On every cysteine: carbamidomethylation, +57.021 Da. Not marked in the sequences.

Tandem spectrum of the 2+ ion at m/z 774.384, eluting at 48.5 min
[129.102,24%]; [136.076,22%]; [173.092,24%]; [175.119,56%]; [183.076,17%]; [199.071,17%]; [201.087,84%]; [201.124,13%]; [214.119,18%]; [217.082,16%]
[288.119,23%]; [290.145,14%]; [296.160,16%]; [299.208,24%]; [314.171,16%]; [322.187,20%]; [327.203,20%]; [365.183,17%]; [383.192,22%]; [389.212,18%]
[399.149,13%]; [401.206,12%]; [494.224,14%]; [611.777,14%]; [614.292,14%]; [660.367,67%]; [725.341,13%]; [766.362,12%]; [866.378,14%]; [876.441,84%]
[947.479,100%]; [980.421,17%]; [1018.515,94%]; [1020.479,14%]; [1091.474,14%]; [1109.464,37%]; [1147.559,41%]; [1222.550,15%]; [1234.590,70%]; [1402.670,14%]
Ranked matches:
1) EALSEAATDGTIVDR, 0.99
Molecular formula: C63H106N18O27
Cleavages seen: 10 of 14
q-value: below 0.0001
Order not fixed by the main ion series: E1-A2, T8-D9, G10-I12
Labelled peaks:
ion	m/z
y(1)	175.119
y(2)	290.145
y(3)	389.212
y(6)	660.367
y(8)	876.441
y(9)	947.479
y(10)	1018.515
y(11)	1147.559
y(12)	1234.590
b(2)	201.087
b(3)	314.171
b(4)	401.206
b(2)-H2O	183.076
b(3)-H2O	296.160
b(4)-H2O	383.192
a(2)	173.092
int(SE-H2O)	199.071
int(LS)	201.124
int(SE)	217.082
int(SEA)	288.119
Probably co-isolated: VGGLIENHDYEFR/2 at m/z 774.88, with b(3) 214.119, y(2) 322.187, b(4) 327.203, y(4) 614.292, y(6) 866.378, y(7) 980.421, y(8) 1109.464, y(9) 1222.550

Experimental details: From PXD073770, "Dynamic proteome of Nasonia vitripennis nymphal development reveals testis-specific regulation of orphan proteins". Sample from Nasonia vitripennis. The digestion used trypsin. Acquisition was done on Q Exactive HF.